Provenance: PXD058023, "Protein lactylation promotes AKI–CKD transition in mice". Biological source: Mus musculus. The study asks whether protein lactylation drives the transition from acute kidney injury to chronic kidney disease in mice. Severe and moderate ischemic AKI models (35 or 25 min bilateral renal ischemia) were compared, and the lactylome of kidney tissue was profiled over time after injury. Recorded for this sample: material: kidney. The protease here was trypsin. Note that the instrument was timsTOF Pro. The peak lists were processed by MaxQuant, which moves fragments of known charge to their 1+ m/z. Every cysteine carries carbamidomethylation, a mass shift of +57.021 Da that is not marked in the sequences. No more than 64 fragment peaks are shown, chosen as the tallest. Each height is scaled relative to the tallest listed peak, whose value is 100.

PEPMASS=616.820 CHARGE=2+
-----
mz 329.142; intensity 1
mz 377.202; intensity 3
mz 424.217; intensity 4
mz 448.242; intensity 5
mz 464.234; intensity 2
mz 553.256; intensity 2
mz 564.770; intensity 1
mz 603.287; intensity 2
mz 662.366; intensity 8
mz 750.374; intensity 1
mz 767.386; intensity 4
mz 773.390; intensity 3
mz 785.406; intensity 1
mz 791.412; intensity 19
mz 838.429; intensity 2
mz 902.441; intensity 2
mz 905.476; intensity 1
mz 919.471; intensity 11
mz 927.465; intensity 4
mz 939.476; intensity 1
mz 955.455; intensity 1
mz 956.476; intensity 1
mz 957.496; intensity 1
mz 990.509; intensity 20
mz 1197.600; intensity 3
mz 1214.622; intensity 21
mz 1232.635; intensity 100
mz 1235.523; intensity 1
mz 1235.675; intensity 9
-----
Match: ALEQEAK(+86.04)TEK (85%); other (15%)
Molecular formula: C52H89N13O21
Theoretical neutral mass: 1231.6296 Da
Intensity explained: 65%
Backbone bonds with an ion: 4 of 9
Protein: Rho guanine nucleotide exchange factor 28 (Arhgef28, P97433)
Position in protein: 281-290
Species: Mus musculus
Precursor neutral mass: 1231.625 Da
Fragment assignments: precursor at 1232.64, y6 at 791.41, y7 at 919.47, y5 at 662.37, b4-H2O at 424.22, y3 at 377.20, b5-H2O at 553.26, y7-NH3 at 902.44, b7-H2O at 838.43, b8-H2O at 939.48, QEA internal at 329.14